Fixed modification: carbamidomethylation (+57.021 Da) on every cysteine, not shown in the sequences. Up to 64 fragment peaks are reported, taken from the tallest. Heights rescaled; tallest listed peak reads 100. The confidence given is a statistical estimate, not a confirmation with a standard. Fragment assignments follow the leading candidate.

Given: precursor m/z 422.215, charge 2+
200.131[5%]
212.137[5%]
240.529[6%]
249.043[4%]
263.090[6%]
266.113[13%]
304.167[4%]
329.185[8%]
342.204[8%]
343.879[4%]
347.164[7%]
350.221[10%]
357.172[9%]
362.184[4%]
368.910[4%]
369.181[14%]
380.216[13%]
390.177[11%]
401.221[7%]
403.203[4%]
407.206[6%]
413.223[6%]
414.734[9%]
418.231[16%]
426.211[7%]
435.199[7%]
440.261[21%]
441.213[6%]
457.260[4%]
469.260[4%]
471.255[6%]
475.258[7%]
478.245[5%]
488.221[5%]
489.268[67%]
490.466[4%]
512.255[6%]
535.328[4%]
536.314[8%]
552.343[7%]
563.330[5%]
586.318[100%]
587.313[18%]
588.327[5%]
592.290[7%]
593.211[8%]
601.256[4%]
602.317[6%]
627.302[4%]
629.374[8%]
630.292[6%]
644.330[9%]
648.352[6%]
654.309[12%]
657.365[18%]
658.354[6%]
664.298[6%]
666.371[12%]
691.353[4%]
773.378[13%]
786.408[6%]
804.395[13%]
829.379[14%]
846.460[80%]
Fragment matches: 329.185 is y7++; 369.181 is int PAAE; 418.231 is y4+; 471.255 is y5-H2O+; 489.268 is y5+; 586.318 is y6+; 657.365 is y7+
Candidate: ADAPAAEAK
Certainty: high
Modified residues: none
Elemental formula: C35H58N10O14
Share of listed intensity explained: 31%
Backbone bonds with an ion: 4 of 8
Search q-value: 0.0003
Species: Flavobacterium johnsoniae
Residues whose order the peaks leave open: A1-D2, A6-K9

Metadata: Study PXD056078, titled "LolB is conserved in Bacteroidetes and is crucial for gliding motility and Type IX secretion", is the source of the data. Sample origin: Flavobacterium johnsoniae. Cleaved with trypsin. Run on timsTOF Pro.